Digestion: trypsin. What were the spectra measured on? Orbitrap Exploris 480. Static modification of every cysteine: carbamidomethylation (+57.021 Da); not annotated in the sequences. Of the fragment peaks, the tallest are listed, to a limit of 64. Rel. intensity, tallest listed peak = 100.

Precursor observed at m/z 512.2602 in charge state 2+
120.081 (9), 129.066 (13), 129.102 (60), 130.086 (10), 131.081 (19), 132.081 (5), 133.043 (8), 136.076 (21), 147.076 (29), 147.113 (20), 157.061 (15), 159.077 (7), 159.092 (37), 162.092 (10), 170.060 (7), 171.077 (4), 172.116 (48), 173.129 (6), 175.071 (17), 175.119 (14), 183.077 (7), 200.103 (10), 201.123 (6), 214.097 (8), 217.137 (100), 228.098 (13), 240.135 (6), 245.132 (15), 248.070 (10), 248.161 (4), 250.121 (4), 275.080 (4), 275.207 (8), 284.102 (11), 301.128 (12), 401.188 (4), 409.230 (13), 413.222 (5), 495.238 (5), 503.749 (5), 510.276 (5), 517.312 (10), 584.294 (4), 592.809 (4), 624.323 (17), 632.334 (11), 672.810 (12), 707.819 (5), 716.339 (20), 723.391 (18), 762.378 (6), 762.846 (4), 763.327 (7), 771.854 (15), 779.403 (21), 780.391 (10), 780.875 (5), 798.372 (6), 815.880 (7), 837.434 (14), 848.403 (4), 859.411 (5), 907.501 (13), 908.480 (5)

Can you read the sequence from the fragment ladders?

With a charge of 2+, the precursor at m/z 512.2602 amounts to 1022.506 Da as a neutral molecule.

From the C-terminus, the y series, with water plus one proton (19.018) as its origin:
y1 175.119: +156.101 = R
y3 409.230: +234.111 = possibly A + Y, or F + S, or H + P
y4 510.276: +101.046 = T
y5 624.323: +114.047 = N
y6 723.391: +99.068 = V
y7 837.434: +114.043 = N
Going from the last y ion to the whole peptide (MH+): 186.08 = W

The steps fix WNVNT(234.111 Da)R, where a mass stands for residues that they leave open.

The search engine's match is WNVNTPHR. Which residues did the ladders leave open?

PH weighs 234.112, for the gap of 234.111.
Total: 1022.505 Da calculated, 1022.506 Da from the precursor.

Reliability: 0.99
Interpreted peaks: 159.092 (immonium W), 175.119 (y_1), 284.102 (b_2-NH3), 301.128 (b_2), 409.230 (y_3), 503.749 (parent-NH3 2+), 510.276 (y_4), 624.323 (y_5), 723.391 (y_6), 837.434 (y_7)